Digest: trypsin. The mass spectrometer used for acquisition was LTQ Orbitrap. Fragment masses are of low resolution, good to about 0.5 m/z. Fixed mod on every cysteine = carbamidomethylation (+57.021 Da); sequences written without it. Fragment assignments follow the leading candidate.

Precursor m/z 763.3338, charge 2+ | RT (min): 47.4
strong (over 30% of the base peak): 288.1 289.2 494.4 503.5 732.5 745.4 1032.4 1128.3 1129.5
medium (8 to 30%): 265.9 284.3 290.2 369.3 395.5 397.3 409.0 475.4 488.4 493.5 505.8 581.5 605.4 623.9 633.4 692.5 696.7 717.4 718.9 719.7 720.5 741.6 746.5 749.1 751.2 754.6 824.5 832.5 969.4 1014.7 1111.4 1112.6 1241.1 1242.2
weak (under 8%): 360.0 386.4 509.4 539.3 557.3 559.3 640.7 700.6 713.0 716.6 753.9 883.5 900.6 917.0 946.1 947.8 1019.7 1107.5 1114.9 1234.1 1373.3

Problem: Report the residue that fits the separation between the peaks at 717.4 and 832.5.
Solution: The gap comes to 115.1. The residue that fits is aspartate (D), residue mass 115.0.

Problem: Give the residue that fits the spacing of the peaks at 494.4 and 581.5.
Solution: The distance between the peaks is 87.1, which fits the residue mass of serine (S), 87.0.

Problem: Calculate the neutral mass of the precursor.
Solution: Neutral mass = 2 × (m/z − 1.00728) = 1524.653 Da.

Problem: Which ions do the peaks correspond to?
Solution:
494.4: y(4)
581.5: y(5)
969.4: y(8)
284.3: b(3)
557.3: b(5)
717.4: b(6)
832.5: b(7)
1032.4: b(9)
539.3: b(5)-H2O
369.3: a(4)
397.3: y(3) or b(4)
1111.4: b(10)-H2O or y(9)-H2O
754.6: precursor-H2O++

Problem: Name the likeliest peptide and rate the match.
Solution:
  DPALCCDLSPEDK[Label:13C(6)]: confident

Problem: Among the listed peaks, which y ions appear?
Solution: y4, y5 and y8.

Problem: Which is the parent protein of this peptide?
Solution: Extracellular matrix protein 1 (Ecm1, Q61508), residues 501 to 513; number of other genes with the same peptide: 2.

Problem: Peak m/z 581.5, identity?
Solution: The peak at m/z 581.5 belongs to y(5), i.e. the last 5 residues (SPEDK), charge 1+.